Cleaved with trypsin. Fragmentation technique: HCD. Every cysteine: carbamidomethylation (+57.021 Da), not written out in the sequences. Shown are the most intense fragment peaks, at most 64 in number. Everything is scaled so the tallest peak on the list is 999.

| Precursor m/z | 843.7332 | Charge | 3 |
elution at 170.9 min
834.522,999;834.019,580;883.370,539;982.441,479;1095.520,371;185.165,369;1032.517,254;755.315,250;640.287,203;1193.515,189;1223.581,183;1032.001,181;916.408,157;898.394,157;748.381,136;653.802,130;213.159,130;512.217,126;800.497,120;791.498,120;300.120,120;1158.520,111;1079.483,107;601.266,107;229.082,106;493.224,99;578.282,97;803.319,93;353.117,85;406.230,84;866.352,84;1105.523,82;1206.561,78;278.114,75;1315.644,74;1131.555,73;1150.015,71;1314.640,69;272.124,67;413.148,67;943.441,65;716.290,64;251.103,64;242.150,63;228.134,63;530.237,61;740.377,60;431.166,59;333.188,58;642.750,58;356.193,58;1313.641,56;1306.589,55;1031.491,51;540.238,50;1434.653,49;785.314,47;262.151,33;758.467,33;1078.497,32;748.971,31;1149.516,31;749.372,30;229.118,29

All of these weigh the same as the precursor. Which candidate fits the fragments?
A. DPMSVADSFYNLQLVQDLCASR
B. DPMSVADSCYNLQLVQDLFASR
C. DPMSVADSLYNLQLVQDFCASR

Candidate C. The number of matched b and y ions is 8 for A, 7 for B and 19 for C.

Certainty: 99%
Peak identities: 185.165 [LV-CO internal] | 213.159 [LV internal] | 228.134 [NL internal] | 242.150 [LQ internal] | 262.151 [y2] | 278.114 [YN internal] | 333.188 [y3] | 356.193 [NLQ internal] | 413.148 [b4-H2O] | 431.166 [b4] | 493.224 [y4] | 512.217 [b5-H2O] | 530.237 [b5] | 601.266 [b6] | 640.287 [y5] | 716.290 [b7] | 755.315 [y6] | 785.314 [b8-H2O] | 803.319 [b8] | 866.352 [y7-NH3] | 883.370 [y7] | 898.394 [b9-H2O] | 916.408 [b9] | 982.441 [y8] | 1078.497 [y9-NH3] | 1079.483 [b10] | 1095.520 [y9] | 1193.515 [b11] | 1206.561 [y10-NH3] | 1223.581 [y10] | 1306.589 [b12] | 1434.653 [b13]